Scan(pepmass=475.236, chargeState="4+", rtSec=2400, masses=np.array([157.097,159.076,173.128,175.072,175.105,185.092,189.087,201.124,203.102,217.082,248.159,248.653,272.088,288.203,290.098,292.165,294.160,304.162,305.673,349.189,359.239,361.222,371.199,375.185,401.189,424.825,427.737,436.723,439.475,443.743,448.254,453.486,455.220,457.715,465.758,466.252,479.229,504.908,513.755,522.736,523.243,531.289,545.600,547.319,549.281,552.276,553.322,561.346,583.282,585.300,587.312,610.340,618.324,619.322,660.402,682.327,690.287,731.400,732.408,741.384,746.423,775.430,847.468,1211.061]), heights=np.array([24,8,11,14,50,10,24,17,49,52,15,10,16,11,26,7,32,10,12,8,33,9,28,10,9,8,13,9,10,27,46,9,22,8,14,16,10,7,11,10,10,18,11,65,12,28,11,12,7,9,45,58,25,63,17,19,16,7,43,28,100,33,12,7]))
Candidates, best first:
1) SGVYKHEAGDIMGGHAIR - 0.99
Modifications: none
Theoretical neutral mass: 1896.9265 Da
Explained intensity: 28%
Protein: Cathepsin B (Ctsb, G3H0L9)
Neutral mass: 1896.915 Da
Order not shown by the fragments: S1-G2, Y4-K5, H6-E7, G9-D10, I17-R18
Annotation: 288.203 is y2, 359.239 is y3, 248.653 is y4^2, 553.322 is y5, 610.340 is y6, 305.673 is y6^2, 741.384 is y7, 371.199 is y7^2, 427.737 is y8^2, 513.755 is y10^2, 549.281 is y11^2, 682.327 is y13^2, 455.220 is y13^3, 552.276 is y15^3, 585.300 is y16^3, 436.723 is b8^2, 522.736 is b10^2, 448.254 is int(GVYK), 523.243 is b10^2 iso1
Likely also present: TTGQIVAMK (2+), giving 203.102 is b2, 349.189 is y3, 561.346 is y5, 746.423 is y7, 847.468 is y8

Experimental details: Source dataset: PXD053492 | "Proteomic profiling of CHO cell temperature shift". In terms of species, the sample is from Cricetulus griseus. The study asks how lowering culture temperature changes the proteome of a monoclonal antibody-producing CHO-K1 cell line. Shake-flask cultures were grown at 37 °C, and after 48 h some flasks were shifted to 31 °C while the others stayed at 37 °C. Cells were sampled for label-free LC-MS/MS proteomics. Recorded for this sample: strain: CHO-K1 (monoclonal antibody producing); material: cells; medium: SFM-II; treatment: 37 °C (no shift). Proteins were proteolysed with trypsin. Instrument: Orbitrap Eclipse (fragmentation by HCD).